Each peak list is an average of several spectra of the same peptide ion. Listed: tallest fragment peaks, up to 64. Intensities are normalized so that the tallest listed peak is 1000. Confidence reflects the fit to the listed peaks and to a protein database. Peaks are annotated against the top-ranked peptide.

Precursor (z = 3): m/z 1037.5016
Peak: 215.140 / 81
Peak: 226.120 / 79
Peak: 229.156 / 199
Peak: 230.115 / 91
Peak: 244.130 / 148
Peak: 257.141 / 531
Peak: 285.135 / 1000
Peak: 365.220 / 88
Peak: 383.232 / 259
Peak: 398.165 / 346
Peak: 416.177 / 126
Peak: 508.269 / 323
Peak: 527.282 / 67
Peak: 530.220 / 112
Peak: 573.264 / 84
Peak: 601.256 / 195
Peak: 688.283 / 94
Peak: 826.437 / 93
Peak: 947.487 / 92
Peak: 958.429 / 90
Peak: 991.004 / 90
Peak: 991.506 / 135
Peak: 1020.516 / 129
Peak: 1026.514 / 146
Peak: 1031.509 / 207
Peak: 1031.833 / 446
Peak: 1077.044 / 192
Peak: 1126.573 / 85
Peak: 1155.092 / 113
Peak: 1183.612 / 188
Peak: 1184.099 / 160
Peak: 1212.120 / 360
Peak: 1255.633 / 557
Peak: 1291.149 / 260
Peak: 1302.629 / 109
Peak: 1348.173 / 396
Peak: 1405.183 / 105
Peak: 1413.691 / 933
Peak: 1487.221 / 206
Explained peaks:
m/z 285.135: b2
m/z 1413.691: y27^2
m/z 1255.633: y24^2
m/z 257.141: a2
m/z 1031.833: parent-NH3^3
m/z 1348.173: y26^2
m/z 1212.120: y23^2
m/z 398.165: b3-H2O
m/z 508.269: y3
m/z 1291.149: y25^2
m/z 1031.509: parent-H2O^3
m/z 1487.221: y28^2
m/z 601.256: b5
m/z 1077.044: y19^2
m/z 1183.612: y22^2
m/z 1184.099: y22^2 isotope
m/z 1026.514: y18^2
m/z 991.506: y17^2 isotope
m/z 416.177: b3
m/z 1155.092: y21^2
m/z 530.220: b4
m/z 1405.183: y27-NH3^2
m/z 688.283: b6
m/z 947.487: y16^2
m/z 991.004: y17^2
m/z 958.429: b10
m/z 1126.573: y20^2
m/z 573.264: a5
Best hit: HFMNASGGGVTASGGEAILQAEFVRDWFR
Reliability: 0.99
Modified residues: none | Monoisotopic mass: 3109.4828 Da | Explained intensity: 85% | Bond coverage: 14 of 28 | Protein match: Pyruvate formate-lyase 1-activating enzyme (pflA, P0A9N4)

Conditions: The sample under study is from Escherichia coli. Fragment ions were generated by HCD.